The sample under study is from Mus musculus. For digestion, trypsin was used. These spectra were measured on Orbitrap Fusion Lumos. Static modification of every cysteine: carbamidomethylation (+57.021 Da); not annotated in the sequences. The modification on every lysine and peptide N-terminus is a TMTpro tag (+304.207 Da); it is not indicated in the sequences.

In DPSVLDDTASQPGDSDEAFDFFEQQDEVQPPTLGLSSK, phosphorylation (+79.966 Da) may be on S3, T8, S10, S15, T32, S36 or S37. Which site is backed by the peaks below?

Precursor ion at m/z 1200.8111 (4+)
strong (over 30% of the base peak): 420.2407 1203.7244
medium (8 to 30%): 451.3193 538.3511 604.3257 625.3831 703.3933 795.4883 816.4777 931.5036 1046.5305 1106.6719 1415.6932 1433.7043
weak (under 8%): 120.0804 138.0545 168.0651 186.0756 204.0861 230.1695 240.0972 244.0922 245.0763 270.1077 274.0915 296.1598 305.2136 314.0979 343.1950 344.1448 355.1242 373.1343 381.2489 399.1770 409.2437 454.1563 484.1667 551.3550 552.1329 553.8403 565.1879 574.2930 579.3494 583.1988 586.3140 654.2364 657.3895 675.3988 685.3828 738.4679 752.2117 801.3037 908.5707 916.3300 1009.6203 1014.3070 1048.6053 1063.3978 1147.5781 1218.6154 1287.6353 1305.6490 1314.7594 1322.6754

The modified residue is S15: DPSVLDDTASQPGDS[+79.9663]DEAFDFFEQQDEVQPPTLGLSSK. The evidence from b(10)+ at 1305.6490 and b(11)+ at 1433.7043 fits S15 and not S10. Judged by b(8)+ at 1147.5781, b(9)+ at 1218.6154 and b(11)+ at 1433.7043, the fit is to S15 and not to T8. b(4)+ at 703.3933, b(5)+ at 816.4777 and b(7)+ at 1046.5305 will fit S15 but will not fit S3.

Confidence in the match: near certain
What each peak is: 1203.7244 -> y(9)+, 420.2407 -> b(1)+, 703.3933 -> b(4)+, 795.4883 -> y(5)+, 625.3831 -> y(3)+, 816.4777 -> b(5)+, 451.3193 -> y(1)+, 1046.5305 -> b(7)+, 1106.6719 -> y(8)+, 1415.6932 -> b(11)-H2O+, 604.3257 -> b(3)+, 931.5036 -> b(6)+, 538.3511 -> y(2)+, 1433.7043 -> b(11)+, 1218.6154 -> b(9)+, 1147.5781 -> b(8)+, 908.5707 -> y(6)+, 738.4679 -> y(4)+, 120.0804 -> immonium F, 1287.6353 -> b(10)-H2O+, 1305.6490 -> b(10)+, 586.3140 -> b(3)-H2O+, 1314.7594 -> y(10)-NH3+, 344.1448 -> int(LDD), 1009.6203 -> y(7)+, 270.1077 -> int(PGD), 296.1598 -> int(PPT), 675.3988 -> a(4)+, 657.3895 -> y(10)-H2O++, 355.1242 -> int(QDE-H2O), 305.2136 -> tag ion, 553.8403 -> y(8)++, 552.1329 -> int(PGDS[+79.9663]D), 409.2437 -> int(PPTL), 245.0763 -> int(DE), 685.3828 -> b(4)-H2O+, 244.0922 -> int(QD), 373.1343 -> int(QDE), 579.3494 -> int(PPTLGL)